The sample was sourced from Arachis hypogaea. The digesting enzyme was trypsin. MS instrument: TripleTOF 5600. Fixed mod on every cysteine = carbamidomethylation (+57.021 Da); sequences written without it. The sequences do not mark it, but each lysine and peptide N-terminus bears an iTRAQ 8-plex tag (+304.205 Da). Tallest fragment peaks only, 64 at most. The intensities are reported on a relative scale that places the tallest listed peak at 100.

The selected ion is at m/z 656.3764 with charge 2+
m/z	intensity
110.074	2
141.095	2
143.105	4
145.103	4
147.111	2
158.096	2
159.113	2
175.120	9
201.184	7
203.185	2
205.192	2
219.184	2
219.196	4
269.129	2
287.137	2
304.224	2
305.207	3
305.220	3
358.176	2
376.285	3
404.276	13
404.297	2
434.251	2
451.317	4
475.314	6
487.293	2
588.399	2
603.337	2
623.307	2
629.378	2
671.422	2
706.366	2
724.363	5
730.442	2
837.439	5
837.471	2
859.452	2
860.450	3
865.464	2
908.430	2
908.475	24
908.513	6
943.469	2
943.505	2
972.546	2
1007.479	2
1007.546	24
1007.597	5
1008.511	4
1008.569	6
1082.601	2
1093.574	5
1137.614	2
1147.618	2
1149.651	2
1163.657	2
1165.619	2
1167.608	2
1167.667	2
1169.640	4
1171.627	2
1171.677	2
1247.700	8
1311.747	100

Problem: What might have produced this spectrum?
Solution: VALTFTAER
Posterior probability: 0.99

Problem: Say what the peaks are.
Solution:
* 175.12 = y1 +R
* 623.31 = y5
* 724.36 = y6 +T
* 837.44 = y7 +L
* 908.48 = y8 +A
* 404.28 = b1 +V
* 475.31 = b2 +A
* 588.40 = b3 +L
* 1137.61 = b8
* 287.14 = y2-NH3
* 358.18 = y3-NH3
* 671.42 = b4-H2O
* 376.29 = a1
* 1311.75 = p
* 305.21 = whole tag

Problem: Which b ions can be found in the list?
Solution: b1, b2, b3 and b8.

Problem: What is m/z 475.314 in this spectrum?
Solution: It is b2 at m/z 475.314: the first 2 residues (VA), charge 1+.

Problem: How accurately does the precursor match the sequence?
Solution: The computed m/z is 656.3823; the error is therefore -9.0 ppm.